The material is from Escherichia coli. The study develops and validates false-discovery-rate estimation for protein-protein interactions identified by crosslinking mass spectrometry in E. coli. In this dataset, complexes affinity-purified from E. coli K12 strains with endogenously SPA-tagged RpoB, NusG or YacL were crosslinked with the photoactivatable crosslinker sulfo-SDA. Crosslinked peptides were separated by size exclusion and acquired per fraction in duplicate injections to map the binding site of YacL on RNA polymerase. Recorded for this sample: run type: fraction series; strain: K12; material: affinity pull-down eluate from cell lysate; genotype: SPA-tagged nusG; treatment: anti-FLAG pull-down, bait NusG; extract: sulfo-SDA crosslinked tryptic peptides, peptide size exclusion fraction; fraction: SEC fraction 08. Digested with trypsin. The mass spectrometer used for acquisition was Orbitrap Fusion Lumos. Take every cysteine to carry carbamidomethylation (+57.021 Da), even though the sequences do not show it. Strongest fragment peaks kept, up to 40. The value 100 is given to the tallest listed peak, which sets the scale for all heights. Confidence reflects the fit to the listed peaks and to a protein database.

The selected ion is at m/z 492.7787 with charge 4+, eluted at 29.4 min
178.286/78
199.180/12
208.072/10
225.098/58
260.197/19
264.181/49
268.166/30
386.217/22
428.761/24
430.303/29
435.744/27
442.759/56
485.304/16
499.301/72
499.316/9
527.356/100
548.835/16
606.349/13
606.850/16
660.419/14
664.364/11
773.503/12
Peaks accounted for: 527.36 [y5], 499.30 [b9²⁺], 225.10 [b2], 442.76 [b8²⁺], 264.18 [y5²⁺], 268.17 [int PGL], 430.30 [y4], 386.22 [b7²⁺], 260.20 [y2], 606.85 [b11²⁺ 13C], 548.84 [b10²⁺], 606.35 [b11²⁺]
Rank 1: SHKPAHLLLVDDDPGLLK
Posterior probability: 99%
Modified residues: none | Mass error: +0.9 ppm | Bonds covered: 9 of 17 | Protein match: Transcriptional regulatory protein QseF (qseF, P0AFU5) | Measured neutral mass: 1967.086 Da | Order not fixed by the main ion series: S1-H2, K3-L7, G15-L16, L17-K18